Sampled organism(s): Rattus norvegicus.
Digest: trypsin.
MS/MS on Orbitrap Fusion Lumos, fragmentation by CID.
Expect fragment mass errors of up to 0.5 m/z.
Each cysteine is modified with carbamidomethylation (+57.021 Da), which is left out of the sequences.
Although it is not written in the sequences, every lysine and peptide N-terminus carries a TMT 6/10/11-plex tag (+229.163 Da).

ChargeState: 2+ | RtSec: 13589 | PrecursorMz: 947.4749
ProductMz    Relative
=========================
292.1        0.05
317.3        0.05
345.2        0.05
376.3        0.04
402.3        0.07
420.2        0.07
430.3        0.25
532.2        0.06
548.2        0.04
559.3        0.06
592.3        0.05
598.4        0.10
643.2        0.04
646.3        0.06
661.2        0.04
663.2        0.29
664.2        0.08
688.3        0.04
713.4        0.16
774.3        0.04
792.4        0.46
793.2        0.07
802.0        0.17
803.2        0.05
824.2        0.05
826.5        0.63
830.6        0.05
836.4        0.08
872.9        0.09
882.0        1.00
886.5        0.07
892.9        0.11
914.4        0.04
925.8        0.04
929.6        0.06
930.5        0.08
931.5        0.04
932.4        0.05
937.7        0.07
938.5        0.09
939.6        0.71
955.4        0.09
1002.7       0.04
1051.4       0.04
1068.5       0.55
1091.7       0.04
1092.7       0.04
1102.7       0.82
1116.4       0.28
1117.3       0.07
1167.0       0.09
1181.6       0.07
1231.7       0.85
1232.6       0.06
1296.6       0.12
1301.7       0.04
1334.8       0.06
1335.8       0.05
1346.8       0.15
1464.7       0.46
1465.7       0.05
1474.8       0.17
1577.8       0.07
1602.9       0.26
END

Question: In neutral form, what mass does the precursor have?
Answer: Result 1892.935 Da; calc: (m/z − 1.00728) × 2.

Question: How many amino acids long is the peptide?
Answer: 14 amino acid residues.

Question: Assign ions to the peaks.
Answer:
292.1 y2
317.3 b1
420.2 y3
430.3 b2
548.2 y4
598.4 b4
646.3 y5-NH3
663.2 y5
664.2 y5 isotope
713.4 b5
774.3 y6-H2O
792.4 y6
793.2 y6 isotope
826.5 b6
938.5 p-H2O++
939.6 b7
955.4 y7
1051.4 y8-NH3
1068.5 y8
1102.7 b8
1181.6 y9
1231.7 b9
1232.6 b9 isotope
1296.6 y10
1346.8 b10
1464.7 y12
1465.7 y12 isotope
1474.8 b11
1577.8 y13
1602.9 b12

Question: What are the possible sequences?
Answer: {"SLPADILYEDQQCL": "99%"}

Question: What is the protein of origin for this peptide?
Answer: Histidine triad nucleotide binding protein 2 (Hint2, D4AB01), residues 89 to 102; it is shared, with other genes numbering 1.

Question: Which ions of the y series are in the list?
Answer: y2, y3, y4, y5, y6, y7, y8, y9, y10, y12 and y13.

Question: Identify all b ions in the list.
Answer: b1, b2, b4, b5, b6, b7, b8, b9, b10, b11 and b12.

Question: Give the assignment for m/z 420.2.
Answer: The ion observed at m/z 420.2 is y3. It represents the last 3 residues (QCL), charge 1+.